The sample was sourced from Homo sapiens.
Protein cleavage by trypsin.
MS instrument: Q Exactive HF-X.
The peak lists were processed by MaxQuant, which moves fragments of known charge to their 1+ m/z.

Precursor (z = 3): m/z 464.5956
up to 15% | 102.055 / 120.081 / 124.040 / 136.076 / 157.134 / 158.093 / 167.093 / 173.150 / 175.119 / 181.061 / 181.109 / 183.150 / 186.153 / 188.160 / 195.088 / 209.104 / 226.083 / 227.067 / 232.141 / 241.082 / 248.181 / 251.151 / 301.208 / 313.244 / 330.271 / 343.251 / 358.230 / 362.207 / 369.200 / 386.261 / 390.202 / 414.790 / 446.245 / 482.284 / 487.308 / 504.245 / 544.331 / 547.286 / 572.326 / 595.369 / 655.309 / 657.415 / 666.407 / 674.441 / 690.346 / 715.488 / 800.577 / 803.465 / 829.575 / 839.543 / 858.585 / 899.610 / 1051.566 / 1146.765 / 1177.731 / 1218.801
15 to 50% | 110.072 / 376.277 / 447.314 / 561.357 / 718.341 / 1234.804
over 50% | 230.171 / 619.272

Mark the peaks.
376.277 = y1, 447.314 = y2, 561.357 = y3, 674.441 = y4, 390.202 = b1, 504.245 = b2, 619.272 = b3, 718.341 = b4, 544.331 = y3-NH3, 657.415 = y4-NH3, 362.207 = a1, 690.346 = a4, 230.171 = intact tag

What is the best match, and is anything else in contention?
1. [TMT6plex]-C[Carbamidomethyl]NDVINAK[TMT6plex]	firm, 99%

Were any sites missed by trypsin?
Count: 0.

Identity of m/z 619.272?
m/z 619.272, ion b3, the first 3 residues (CND), charge 1+.

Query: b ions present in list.
b1, b2, b3 and b4.